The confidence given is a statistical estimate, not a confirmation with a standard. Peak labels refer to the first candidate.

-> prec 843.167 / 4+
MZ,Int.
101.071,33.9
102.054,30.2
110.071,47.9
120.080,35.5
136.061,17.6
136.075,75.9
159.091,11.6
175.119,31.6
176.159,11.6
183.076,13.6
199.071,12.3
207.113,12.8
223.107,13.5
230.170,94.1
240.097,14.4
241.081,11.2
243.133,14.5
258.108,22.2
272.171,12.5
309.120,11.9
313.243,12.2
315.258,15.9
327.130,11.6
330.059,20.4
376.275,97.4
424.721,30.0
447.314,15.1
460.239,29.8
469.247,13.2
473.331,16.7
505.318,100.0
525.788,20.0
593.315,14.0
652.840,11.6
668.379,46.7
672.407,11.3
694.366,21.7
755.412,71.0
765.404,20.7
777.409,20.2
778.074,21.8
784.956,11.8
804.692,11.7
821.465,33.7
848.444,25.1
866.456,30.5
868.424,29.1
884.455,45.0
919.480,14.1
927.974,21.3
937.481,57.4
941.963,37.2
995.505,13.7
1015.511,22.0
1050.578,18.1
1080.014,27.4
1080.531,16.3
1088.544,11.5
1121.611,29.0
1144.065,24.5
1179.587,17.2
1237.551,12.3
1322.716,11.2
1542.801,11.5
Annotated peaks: {"y1": 376.275, "y2": 505.318, "y3": 668.379, "y4": 755.412, "y5": 884.455, "b3": 593.315, "b4": 694.366, "b5": 765.404, "b6": 866.456, "b7": 937.481, "b8": 1050.578, "b9": 1121.611, "b14++": 868.424, "b15++": 941.963, "b16++": 1015.511, "b17++": 1080.014, "b18++": 1144.065, "b19++": 1179.587, "y6-NH3": 995.505, "b6-H2O": 848.444, "b7-H2O": 919.480, "internal EQ-H2O": 240.097, "internal EQ": 258.108, "immonium Q": 101.071, "immonium E": 102.054, "immonium H": 110.071, "immonium F": 120.080, "immonium Y": 136.075, "cleaved tag": 230.170}
Plausible peptides:
1. [TMT6plex]-FSETATAIAYEQHGFFEQAQESYEK[TMT6plex]	99%
Share of listed intensity explained: 66%; Cleavages seen: 18 of 24; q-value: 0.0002; Neutral mass: 3368.639 Da; Residues the ladder does not order: F1-E3, Y10-G14

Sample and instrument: Organism: Rattus norvegicus. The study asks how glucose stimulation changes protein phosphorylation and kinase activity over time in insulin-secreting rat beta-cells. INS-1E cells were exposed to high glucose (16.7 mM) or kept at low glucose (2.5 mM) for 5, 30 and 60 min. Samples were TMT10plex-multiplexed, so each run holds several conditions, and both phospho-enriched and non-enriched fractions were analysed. The sample: strain: INS-1E; material: cell lysate; medium: Krebs-Ringer bicarbonate HEPES buffer; extract: TiO2 phosphopeptide-enriched; multiplexed conditions: high glucose 16.7 mM and low glucose 2.5 mM at 5, 30 and 60 min. The digesting enzyme was trypsin. Source instrument: LTQ Orbitrap Elite.